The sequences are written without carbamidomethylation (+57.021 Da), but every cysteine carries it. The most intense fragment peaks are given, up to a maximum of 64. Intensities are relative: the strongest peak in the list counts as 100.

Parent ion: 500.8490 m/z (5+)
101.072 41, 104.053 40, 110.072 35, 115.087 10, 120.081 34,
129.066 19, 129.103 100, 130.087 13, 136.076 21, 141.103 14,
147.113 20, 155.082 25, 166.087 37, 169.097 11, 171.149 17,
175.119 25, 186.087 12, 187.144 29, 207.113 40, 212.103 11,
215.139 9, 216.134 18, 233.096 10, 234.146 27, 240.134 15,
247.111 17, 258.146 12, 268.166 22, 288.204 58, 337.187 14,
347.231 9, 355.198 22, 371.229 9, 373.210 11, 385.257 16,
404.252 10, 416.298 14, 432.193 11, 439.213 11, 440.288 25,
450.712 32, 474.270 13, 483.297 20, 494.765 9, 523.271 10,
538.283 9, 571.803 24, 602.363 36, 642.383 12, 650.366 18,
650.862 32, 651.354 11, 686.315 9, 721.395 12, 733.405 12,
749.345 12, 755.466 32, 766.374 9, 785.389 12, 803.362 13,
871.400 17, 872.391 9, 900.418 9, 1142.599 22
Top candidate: MEKLPAADGDDSKPGPSAMGELRK (probable, 90%)
Modifications: none
Matched intensity: 23%
Backbone bonds with an ion: 6 of 23
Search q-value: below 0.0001
Organism: Neurospora crassa
Measured neutral mass: 2499.209 Da
Residues whose order the peaks leave open: M1-K13, P14-G15, P16-A18, G20-E21, L22-R23
Fragment ions:
| m/z | ion |
|---|---|
| 104.05 | imm M |
| 129.10 | y1-H2O |
| 130.09 | y1-NH3 |
| 147.11 | y1 |
| 233.10 | a2 |
| 416.30 | y3 |
| 494.77 | y9(2+) |
| 571.80 | y11(2+) |
| 602.36 | y5 |
| 733.41 | y6 |
| 1142.60 | y11 |

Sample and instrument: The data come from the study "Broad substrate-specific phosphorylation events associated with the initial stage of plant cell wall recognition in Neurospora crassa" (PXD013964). The sample was sourced from Neurospora crassa. Sample details: strain: FGSC 2489; genotype: wild type; medium: Vogel's salts, pre-grown on 2% sucrose; treatment: D-galacturonic acid + L-rhamnose; dose: 1 mM each; time: 2 minute. Digestion enzyme: trypsin. Acquisition was done on Q Exactive.